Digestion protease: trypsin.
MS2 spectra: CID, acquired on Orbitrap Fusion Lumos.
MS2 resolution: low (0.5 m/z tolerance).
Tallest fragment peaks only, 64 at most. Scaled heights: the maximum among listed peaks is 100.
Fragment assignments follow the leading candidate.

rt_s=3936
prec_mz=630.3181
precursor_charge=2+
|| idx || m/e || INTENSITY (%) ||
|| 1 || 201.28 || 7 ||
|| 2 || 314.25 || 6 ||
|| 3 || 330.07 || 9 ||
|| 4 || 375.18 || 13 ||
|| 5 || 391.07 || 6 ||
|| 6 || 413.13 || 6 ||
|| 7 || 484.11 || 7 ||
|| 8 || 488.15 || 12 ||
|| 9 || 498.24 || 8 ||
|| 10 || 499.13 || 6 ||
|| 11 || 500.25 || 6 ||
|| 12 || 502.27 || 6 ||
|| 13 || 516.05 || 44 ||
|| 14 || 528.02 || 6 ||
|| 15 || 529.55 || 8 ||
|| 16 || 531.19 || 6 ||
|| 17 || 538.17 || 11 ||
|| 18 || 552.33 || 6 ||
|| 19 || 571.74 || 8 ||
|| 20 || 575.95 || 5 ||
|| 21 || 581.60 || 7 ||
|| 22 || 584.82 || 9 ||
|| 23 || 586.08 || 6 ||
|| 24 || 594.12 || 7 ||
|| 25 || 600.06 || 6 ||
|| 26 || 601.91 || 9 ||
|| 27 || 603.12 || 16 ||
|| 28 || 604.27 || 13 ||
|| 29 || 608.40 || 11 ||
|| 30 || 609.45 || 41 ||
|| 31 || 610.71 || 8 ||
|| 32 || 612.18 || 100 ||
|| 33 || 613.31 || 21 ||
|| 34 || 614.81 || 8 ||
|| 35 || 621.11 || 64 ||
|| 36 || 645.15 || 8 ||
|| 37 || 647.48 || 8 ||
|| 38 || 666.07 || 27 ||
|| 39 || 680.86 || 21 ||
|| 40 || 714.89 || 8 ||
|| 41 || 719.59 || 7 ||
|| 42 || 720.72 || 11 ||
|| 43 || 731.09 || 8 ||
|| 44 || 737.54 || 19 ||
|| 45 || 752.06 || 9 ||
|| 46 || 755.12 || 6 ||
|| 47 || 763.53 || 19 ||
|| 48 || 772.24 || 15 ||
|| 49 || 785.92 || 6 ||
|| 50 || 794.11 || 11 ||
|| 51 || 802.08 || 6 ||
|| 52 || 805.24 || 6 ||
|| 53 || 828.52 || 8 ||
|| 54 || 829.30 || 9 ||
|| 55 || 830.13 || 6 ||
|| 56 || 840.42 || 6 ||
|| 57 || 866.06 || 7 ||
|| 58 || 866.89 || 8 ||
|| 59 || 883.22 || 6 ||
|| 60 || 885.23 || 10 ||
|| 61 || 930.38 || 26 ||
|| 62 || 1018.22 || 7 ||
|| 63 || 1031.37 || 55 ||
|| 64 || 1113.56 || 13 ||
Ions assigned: [(375.18, "y2"), (488.15, "y3"), (829.30, "y6"), (930.38, "y7"), (1031.37, "y8"), (516.05, "y8^2+"), (330.07, "b3"), (772.24, "b7"), (885.23, "b8"), (1113.56, "b9"), (413.13, "b4-H2O"), (528.02, "b5-NH3"), (755.12, "b7-NH3"), (621.11, "precursor-H2O^2+"), (830.13, "y6 M+1")]
Putative peptide: DLTTNNILC[+125.0477]K (confidence 0.99)
Formula: C53H90N14O19S | Calculated mass: 1258.6227 Da | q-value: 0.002 | Protein: Sucrase-isomaltase, intestinal (Mgam, A0A571BF69) | Location: 2628-2637 | Organism: Mus musculus | Precursor neutral mass: 1258.622 Da | Residues whose order the peaks leave open: D1-L2, N5-I7